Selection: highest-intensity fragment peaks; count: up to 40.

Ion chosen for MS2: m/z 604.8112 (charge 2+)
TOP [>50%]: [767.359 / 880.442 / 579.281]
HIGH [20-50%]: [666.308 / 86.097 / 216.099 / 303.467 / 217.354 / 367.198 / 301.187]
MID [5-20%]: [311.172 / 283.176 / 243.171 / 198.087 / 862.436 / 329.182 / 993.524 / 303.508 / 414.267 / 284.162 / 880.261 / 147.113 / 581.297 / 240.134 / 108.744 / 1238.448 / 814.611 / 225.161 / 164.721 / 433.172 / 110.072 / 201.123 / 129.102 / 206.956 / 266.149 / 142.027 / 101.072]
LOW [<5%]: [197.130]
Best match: AGSLLTSPDGYK - 99%
Molecular formula: C53H85N13O19
Monoisotopic mass: 1207.6085 Da
Mass error: -0.5 ppm
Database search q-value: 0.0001
Precursor neutral mass: 1207.608 Da
Interpreted peaks: 147.113 y1+, 367.198 y3+, 579.281 y5+, 666.308 y6+, 767.359 y7+, 880.442 y8+, 993.524 y9+, 216.099 b3+, 329.182 b4+, 129.102 y1-H2O+, 862.436 y8-H2O+, 198.087 b3-H2O+, 311.172 b4-H2O+, 101.072 a2+, 301.187 a4+, 201.123 int. SL, 433.172 int. PDGY, 86.097 imm(L/I)

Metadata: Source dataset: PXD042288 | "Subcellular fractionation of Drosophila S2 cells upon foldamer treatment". Sampled organism(s): Drosophila melanogaster. The study examines how synthetic foldamers that mimic double-stranded DNA affect the chromatin-bound proteome, with a focus on interference with the origin recognition complex. Drosophila cells were grown with 10 µM foldamer or without foldamer for 48 h, then separated into subcellular fractions for proteomic comparison. Digestion of the proteins employed trypsin. Spectra were acquired by HCD fragmentation; the instrument was Q Exactive HF.